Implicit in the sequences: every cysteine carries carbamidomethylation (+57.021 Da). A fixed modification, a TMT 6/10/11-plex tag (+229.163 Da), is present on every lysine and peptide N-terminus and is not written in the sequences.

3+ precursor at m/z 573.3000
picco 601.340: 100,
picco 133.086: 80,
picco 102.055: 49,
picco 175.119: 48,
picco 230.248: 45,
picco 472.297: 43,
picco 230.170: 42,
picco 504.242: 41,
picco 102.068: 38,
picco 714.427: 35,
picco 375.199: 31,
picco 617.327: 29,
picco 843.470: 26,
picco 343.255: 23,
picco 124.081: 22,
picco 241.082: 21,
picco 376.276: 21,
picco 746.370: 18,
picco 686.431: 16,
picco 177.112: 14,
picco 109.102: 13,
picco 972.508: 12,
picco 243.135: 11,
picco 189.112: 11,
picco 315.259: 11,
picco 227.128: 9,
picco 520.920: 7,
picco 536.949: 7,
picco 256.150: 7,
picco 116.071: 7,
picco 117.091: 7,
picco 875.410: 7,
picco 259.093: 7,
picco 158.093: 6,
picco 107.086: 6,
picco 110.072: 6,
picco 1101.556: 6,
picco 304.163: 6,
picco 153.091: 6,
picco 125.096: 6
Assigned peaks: 175.119 [y1]; 304.163 [y2]; 375.199 [y3]; 504.242 [y4]; 617.327 [y5]; 746.370 [y6]; 875.410 [y7]; 343.255 [b1]; 472.297 [b2]; 601.340 [b3]; 714.427 [b4]; 843.470 [b5]; 972.508 [b6]; 1101.556 [b7]; 158.093 [y1-NH3]; 315.259 [a1]; 686.431 [a4]; 241.082 [int(EE-H2O)]; 243.135 [int(EL)]; 259.093 [int(EE)]; 102.055 [Imm-E]; 230.170 [cleaved tag]
Leading candidate: IEELEEEIEAER
Estimated confidence: 45%
Alternatives: IEELEEELEAER [45%]
These differ only by I and L, which have the same mass.
Precursor neutral mass: 1716.878 Da

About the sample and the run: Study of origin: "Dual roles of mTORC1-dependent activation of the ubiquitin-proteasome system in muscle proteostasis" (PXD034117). Source species: Mus musculus. Conditions of this sample: material: skeletal muscle. The sample was digested using trypsin. The instrument in this experiment was Q Exactive HF.